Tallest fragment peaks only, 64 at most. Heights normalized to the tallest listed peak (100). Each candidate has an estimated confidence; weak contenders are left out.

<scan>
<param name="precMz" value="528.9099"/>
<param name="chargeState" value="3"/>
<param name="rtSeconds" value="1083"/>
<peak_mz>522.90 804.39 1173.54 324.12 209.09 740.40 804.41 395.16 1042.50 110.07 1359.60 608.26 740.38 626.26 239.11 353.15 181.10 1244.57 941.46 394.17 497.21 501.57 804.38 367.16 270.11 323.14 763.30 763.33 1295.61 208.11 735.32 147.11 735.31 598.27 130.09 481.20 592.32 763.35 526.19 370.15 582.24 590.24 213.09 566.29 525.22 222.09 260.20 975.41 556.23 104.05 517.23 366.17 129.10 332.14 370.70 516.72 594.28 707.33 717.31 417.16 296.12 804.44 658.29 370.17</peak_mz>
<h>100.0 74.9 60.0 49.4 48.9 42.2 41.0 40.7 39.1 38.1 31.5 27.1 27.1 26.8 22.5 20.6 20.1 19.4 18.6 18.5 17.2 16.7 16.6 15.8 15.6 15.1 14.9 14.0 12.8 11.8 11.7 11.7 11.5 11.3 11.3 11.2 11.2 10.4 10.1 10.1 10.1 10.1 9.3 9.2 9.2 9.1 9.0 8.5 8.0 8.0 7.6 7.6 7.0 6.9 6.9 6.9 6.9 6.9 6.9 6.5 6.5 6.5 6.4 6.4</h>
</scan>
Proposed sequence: QPDAMTHPDGM[+15.9949]QIK
Certainty: high, 99%
Elemental formula: C65H105N19O23S2; Calculated mass: 1583.7072 Da; Share of listed intensity explained: 66%; Cleavages seen: 10 of 13; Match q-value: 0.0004; Order taken from the database: Q1-P2, G10-Q12
Peak labels:
m/z 147.11: y1
m/z 260.20: y2
m/z 592.32: y5
m/z 707.33: y6
m/z 804.39: y7
m/z 941.46: y8
m/z 1042.50: y9
m/z 1173.54: y10
m/z 1244.57: y11
m/z 1359.60: y12
m/z 497.21: b9++
m/z 129.10: y1-H2O
m/z 130.09: y1-NH3
m/z 1295.61: y12-CH4SO
m/z 208.11: b2-H2O
m/z 209.09: b2-NH3
m/z 323.14: b3-H2O
m/z 324.12: b3-NH3
m/z 394.17: b4-H2O
m/z 395.16: b4-NH3
m/z 525.22: b5-H2O
m/z 526.19: b5-NH3
m/z 626.26: b6-H2O
m/z 763.33: b7-H2O
m/z 975.41: b9-H2O
m/z 516.72: b10-H2O++
m/z 590.24: b11-H2O++
m/z 522.90: precursor-H2O+++
m/z 213.09: internal PD
m/z 239.11: internal TH
m/z 270.11: internal PDG
m/z 658.29: internal PDGM[+15.9949]QI
m/z 104.05: immonium M
m/z 110.07: immonium H

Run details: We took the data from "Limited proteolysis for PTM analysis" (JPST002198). Cleaved with trypsin. Measurements were performed with TripleTOF 5600 as the instrument.